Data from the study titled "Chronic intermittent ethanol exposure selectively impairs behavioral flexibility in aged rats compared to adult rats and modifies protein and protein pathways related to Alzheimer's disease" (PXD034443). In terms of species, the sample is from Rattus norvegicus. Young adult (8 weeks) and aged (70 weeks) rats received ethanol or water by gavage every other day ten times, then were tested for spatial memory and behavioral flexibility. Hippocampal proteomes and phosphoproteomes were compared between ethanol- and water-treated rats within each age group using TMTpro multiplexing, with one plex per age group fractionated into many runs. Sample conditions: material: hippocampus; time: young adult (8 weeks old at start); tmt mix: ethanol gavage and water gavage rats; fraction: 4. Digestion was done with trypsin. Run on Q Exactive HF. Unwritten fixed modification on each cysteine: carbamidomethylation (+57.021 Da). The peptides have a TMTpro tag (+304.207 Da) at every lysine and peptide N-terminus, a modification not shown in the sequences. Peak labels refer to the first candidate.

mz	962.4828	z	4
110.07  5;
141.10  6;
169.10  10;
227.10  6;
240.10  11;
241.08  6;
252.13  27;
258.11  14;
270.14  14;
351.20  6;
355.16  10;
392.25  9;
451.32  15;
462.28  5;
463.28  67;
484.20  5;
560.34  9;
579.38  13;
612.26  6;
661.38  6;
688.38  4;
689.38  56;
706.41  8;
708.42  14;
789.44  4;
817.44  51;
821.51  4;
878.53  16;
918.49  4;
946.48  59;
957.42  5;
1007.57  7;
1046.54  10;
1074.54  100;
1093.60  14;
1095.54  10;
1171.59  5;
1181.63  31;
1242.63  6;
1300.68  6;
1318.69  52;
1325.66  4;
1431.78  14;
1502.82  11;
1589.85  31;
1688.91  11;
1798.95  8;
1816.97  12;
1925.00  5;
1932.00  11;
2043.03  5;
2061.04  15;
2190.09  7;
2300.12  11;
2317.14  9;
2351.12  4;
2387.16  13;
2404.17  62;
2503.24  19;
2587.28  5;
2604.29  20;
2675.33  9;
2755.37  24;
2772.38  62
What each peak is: y1 +K 451.32, y2 +Q 579.38, y3 +E 708.42, y4 +L 821.51, y5 +G 878.53, y6 +E 1007.57, y8 +SS 1181.63, y9 +H 1318.69, y10 +I 1431.78, y11 +A 1502.82, y12 +S 1589.85, y13 +V 1688.91, y14 +Q 1816.97, y15 +D 1932.00, y16 +E 2061.04, y17 +E 2190.09, y17^2 1095.54, b1 +S 392.25, b2 +A 463.28, b3 +P 560.34, b4 +E 689.38, b5 +Q 817.44, b6 +E 946.48, b7 +Q 1074.54, b8 +P 1171.59, b9 +A 1242.63, y9-H2O 1300.68, y14-H2O 1798.95, y16-H2O 2043.03, y18-H2O 2300.12, y19-H2O 2387.16, y21-H2O 2587.28, y23-H2O 2755.37, b10-H2O 1325.66, a4 661.38, a5 789.44, a6 918.49, a7 1046.54, internal AP-CO 141.10, internal AP 169.10, internal PE 227.10, internal EQ-H2O 240.10, internal PAT-H2O 252.13, internal EQ 258.11, internal PAT 270.14, internal PEQ 355.16, internal PEQE 484.20, internal PEQEQ 612.26, immonium H 110.07
Candidate: SAPEQEQPATVSQEEDQVSAIHSSEGLEQK, probability 99%
Modified residues: only the fixed ones
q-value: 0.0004
Neutral mass: 3845.902 Da
Order not shown by the fragments: T10-Q13